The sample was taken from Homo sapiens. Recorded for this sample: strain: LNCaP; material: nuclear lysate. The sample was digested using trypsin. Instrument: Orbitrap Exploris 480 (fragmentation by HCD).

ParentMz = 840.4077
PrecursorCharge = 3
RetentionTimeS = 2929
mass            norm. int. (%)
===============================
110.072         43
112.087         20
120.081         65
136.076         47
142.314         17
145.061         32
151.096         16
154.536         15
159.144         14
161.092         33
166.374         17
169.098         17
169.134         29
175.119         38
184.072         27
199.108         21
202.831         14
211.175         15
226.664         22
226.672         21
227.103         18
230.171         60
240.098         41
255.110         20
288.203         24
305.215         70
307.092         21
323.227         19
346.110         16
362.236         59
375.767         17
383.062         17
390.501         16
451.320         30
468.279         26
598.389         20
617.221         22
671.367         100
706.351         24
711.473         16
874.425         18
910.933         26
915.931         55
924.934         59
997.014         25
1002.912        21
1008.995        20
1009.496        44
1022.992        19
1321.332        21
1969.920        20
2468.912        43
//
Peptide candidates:
1. (tmtpro)-GPPDFSSDEEREPTPVLGSGAA	fair
Fragment annotation:
- imm(R-NH3), 112.09
- imm(F), 120.08
- y2, 161.09
- whole tag, 305.22
- b1, 362.24
- b4, 671.37
- b14-H2O++, 915.93
- b14++, 924.93
- b16++, 1022.99